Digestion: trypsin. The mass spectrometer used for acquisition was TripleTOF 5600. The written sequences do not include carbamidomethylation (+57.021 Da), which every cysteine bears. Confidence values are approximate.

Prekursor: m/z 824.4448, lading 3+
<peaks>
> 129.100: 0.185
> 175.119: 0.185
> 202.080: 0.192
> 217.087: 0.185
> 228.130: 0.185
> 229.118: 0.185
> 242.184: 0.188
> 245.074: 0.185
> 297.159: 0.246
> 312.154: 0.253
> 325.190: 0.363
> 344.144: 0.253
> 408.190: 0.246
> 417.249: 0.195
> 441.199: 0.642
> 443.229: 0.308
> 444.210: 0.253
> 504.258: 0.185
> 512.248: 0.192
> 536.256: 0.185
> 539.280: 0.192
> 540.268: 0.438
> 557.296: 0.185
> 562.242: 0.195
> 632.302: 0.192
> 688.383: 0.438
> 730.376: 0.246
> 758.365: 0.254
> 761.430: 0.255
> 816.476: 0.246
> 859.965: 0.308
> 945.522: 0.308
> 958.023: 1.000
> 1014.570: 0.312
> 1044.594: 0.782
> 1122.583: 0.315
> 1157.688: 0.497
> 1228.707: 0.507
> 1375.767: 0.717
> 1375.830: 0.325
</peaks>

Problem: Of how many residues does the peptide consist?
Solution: Peptide length = 22 residues.

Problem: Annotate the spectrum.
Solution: y4 at 504.258; y6 +AI at 688.383; y7 +K at 816.476; y8 +E at 945.522; y9 +V at 1044.594; y10 +I at 1157.688; y11 +A at 1228.707; y12 +F at 1375.767; y15²⁺ +DEV at 859.965; y17²⁺ +PV at 958.023; y18²⁺ +L at 1014.570; y20²⁺ +SE at 1122.583; b2 +IN at 228.130; b4 +SE at 444.210; b5 +L at 557.296; y1-H2O at 129.100; y2-H2O at 242.184; b3-H2O at 297.159; b5-H2O at 539.280; b5-NH3 at 540.268; internal-NS at 202.080; internal-EV at 229.118; internal-DE at 245.074; internal-PVD at 312.154; internal-VDE at 344.144; internal-PVDE at 441.199

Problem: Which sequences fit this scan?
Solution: INSELPVDEVFAIVEKAIDELK
Confidence: 0.99

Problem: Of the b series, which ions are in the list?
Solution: b2, b4 and b5.